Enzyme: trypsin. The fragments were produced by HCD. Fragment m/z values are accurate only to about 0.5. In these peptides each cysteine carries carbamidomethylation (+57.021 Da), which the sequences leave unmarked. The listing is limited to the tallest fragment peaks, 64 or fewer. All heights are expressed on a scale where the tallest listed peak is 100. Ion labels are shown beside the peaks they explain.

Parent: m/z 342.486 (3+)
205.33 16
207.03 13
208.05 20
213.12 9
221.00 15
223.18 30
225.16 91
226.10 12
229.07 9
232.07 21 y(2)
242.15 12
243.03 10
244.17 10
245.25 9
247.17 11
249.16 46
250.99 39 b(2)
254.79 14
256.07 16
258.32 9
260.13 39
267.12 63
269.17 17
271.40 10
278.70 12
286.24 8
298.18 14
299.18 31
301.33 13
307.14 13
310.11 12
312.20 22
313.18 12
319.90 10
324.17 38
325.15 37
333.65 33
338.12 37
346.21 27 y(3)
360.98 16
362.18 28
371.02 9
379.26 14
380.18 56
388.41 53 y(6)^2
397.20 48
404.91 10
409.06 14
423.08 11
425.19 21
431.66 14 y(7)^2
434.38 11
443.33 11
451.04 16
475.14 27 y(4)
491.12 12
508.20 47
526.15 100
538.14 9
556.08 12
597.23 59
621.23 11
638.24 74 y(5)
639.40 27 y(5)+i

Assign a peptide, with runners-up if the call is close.
YSHYENGR (99%)

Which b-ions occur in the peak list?
b2.